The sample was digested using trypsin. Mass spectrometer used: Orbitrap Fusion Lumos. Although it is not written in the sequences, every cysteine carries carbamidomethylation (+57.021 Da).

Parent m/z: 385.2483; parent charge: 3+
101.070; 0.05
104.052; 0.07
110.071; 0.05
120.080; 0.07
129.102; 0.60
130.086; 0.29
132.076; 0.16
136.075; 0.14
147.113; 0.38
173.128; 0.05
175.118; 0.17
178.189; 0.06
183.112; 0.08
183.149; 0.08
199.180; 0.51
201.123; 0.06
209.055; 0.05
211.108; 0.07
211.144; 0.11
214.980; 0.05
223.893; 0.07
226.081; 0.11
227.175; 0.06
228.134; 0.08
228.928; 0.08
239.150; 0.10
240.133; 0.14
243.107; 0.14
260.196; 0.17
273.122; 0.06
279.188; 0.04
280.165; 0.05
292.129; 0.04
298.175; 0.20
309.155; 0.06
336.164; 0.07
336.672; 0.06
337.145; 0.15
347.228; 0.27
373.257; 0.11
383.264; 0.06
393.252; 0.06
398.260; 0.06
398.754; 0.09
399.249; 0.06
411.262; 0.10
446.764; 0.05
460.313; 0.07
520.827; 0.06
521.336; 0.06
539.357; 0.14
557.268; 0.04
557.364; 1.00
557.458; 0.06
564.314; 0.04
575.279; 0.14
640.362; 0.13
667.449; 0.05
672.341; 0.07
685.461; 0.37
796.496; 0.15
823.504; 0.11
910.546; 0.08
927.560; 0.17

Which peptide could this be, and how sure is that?
  LLNQKPLSLK (secure, 99%)

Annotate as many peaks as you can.
101.070 = imm(Q), 129.102 = y1-H2O, 130.086 = y1-NH3, 147.113 = y1, 173.128 = int LS-CO, 183.112 = int LS-H2O, 183.149 = int PL-CO, 199.180 = a2, 201.123 = int LS, 211.144 = int PL, 227.175 = b2, 228.134 = int LN, 243.107 = int NQ, 260.196 = y2, 279.188 = y5++, 280.165 = int PLS-H2O, 298.175 = int PLS, 347.228 = y3, 398.260 = y7-H2O++, 411.262 = int PLSL, 460.313 = y4, 520.827 = y9++, 539.357 = y5-H2O, 557.364 = y5, 667.449 = y6-H2O, 685.461 = y6, 796.496 = y7-NH3, 927.560 = y8